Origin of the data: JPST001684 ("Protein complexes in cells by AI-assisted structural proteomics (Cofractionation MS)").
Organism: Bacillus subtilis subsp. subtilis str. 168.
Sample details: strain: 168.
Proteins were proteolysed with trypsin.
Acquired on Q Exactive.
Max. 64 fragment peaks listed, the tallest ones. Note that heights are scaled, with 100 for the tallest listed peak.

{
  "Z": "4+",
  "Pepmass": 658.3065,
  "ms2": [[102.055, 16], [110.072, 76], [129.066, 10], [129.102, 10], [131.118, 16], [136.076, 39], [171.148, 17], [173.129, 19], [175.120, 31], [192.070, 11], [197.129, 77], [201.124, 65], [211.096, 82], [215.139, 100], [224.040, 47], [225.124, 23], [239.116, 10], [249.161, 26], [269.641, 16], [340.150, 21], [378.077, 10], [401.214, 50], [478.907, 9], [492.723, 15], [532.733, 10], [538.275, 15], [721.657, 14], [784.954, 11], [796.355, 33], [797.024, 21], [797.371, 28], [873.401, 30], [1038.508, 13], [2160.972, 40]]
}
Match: ELDLGWTRDELHTHMEEHPER
Confidence: 0.90
PTMs: none; Calculated monoisotopic mass: 2629.1979 Da; Mass error: -0.4 ppm; Intensity explained: 43%; Backbone bonds with an ion: 5 of 20; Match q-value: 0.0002; Organism: Bacillus subtilis
Peak assignments: 215.139 -> a2, 110.072 -> H immonium, 401.214 -> y3, 796.355 -> y6, 175.120 -> y1, 797.371 -> b7-H2O, 225.124 -> b2-H2O, 340.150 -> b3-H2O, 102.055 -> a1, 269.641 -> y4^2, 538.275 -> y4, 239.116 -> int HT, 532.733 -> y8^2